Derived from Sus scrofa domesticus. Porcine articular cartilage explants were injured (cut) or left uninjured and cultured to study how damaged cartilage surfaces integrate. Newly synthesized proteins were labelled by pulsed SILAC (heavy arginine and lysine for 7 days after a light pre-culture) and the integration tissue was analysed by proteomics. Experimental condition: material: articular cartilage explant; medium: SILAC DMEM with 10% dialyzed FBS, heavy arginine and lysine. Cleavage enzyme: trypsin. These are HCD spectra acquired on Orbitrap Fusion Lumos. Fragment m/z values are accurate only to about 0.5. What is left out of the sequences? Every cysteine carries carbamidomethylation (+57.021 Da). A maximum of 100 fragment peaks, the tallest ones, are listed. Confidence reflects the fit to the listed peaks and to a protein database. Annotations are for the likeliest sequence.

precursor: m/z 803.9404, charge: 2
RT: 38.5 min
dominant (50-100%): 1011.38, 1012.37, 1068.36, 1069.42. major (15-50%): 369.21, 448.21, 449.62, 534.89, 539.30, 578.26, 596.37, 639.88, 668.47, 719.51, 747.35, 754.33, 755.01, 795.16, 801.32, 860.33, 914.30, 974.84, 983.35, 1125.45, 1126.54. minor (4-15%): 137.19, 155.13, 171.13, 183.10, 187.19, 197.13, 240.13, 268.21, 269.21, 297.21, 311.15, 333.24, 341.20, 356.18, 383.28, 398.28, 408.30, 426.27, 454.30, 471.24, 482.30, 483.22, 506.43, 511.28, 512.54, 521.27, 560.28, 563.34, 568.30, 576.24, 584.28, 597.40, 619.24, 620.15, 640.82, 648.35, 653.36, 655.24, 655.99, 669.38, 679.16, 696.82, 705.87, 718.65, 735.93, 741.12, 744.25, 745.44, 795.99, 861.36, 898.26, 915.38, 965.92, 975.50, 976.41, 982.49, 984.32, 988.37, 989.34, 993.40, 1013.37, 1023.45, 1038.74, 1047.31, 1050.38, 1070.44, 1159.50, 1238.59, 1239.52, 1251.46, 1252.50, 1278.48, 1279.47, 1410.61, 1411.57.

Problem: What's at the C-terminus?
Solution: Lysine (K)

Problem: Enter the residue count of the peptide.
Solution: 14 residues.

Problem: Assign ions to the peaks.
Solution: 155.13 y1 +K[Label:13C(6)15N(2)], 269.21 y2 +N, 356.18 y3 +S, 471.24 y4 +D, 584.28 y5 +L, 988.37 y8 +QLY, 1125.45 y9 +H, 563.34 y9^2, 1238.59 y10 +I, 655.24 y11^2 +A, 1410.61 y12 +T, 705.87 y12^2, 754.33 y13^2 +P, 197.13 b2 +VP, 369.21 b4 +TA, 482.30 b5 +I, 619.24 b6 +H, 1023.45 b9 +QLY, 1251.46 b11 +LD, 696.82 y12-18^2, 341.20 a4, 454.30 a5, 747.35 y6 or b7, 860.33 y7 or b8, 795.16 prec-18^2, 989.34 y8 iso1, 1126.54 y9 iso1, 1239.52 y10 iso1, 1411.57 y12 iso1

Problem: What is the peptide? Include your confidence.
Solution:
1. VPTAIHQLYLDSNK[Label:13C(6)15N(2)]: 0.99

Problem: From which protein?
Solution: Proline and arginine rich end leucine rich repeat protein (PRELP, A0A8D0N186), residues 282 to 295.

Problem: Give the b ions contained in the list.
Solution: b2, b4, b5, b6, b9 and b11.